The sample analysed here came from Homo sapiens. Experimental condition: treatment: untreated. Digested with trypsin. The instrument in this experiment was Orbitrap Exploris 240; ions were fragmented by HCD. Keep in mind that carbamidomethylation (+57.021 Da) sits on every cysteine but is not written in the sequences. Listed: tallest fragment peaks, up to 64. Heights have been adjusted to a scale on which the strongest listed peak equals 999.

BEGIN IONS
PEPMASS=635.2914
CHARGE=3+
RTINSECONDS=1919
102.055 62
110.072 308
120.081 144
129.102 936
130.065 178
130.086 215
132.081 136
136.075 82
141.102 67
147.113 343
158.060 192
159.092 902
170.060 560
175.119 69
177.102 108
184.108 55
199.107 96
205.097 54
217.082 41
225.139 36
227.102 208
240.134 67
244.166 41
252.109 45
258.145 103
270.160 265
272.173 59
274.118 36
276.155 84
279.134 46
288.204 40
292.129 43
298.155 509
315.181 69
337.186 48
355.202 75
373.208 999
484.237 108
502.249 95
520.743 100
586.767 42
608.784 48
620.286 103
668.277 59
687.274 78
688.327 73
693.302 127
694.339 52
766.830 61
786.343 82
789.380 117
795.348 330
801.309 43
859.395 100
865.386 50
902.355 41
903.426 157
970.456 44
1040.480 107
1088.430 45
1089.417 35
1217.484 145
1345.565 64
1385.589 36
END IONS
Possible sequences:
1) WKGFSEEHNTWEPEK, secure
PTMs: none | Elemental formula: C87H118N22O27 | Error: -0.7 ppm | Intensity explained: 71% | Residues whose order the peaks leave open: S5-E7
Annotation: 102.055 immonium E; 110.072 immonium H; 120.081 immonium F; 129.102 y1-H2O; 130.086 y1-NH3; 147.113 y1; 159.092 immonium W; 177.102 int GF-CO; 199.107 int EP-CO; 205.097 int GF; 217.082 int SE; 227.102 int EP; 252.109 int HN; 258.145 y2-H2O; 274.118 int GFS-H2O; 276.155 y2; 292.129 int GFS; 298.155 b2-NH3; 315.181 b2; 355.202 y3-H2O; 373.208 y3; 484.237 y4-H2O; 502.249 y4; 520.743 y8++; 688.327 y5; 693.302 y11++; 766.830 y12++; 786.343 y13-H2O++; 789.380 y6; 795.348 y13++; 859.395 y14++; 903.426 y7; 1040.480 y8; 1385.589 y11